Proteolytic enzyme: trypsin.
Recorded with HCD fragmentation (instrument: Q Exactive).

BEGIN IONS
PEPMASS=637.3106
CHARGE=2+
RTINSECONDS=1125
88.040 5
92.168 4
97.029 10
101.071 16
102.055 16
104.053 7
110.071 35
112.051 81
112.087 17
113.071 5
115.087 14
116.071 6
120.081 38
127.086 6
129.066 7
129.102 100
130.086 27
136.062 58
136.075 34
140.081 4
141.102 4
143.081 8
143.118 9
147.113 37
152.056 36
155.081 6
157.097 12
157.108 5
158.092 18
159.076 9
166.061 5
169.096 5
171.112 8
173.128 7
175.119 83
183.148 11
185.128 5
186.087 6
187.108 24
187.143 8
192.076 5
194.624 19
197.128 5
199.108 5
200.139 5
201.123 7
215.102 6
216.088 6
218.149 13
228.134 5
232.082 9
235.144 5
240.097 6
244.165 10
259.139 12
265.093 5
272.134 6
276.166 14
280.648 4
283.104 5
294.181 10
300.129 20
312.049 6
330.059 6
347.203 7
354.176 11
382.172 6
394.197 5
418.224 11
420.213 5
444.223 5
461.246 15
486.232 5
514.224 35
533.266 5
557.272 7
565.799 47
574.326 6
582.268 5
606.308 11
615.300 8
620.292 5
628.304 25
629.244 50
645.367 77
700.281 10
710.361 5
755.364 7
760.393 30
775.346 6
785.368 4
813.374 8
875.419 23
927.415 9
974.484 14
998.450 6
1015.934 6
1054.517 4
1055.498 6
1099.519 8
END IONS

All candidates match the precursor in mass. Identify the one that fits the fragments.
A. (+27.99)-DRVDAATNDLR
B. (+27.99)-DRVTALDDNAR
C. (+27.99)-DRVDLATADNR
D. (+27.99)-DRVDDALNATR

D ((+27.99)-DRVDDALNATR). b and y ions matched: 8 for A, 6 for B, 8 for C and 16 for D.

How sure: probable
Marked peaks: 175.119 is y1 | 645.367 is y6 | 565.799 is y10^2 | 514.224 is b4 | 760.393 is y7 | 628.304 is prec-18^2 | 875.419 is y8 | 300.129 is b2 | 158.092 is y1-17 | 112.087 is imm(R-17) | 461.246 is y4 | 276.166 is y2 | 974.484 is y9 | 259.139 is y2-17 | 700.281 is b6 | 927.415 is b8 | 813.374 is b7 | 347.203 is y3 | 272.134 is a2 | 574.326 is y5 | 382.172 is b3-17 | 998.450 is b9 | 88.040 is imm(D) | 444.223 is y4-17 | 283.104 is b2-17 | 486.232 is a4 | 157.108 is y1-18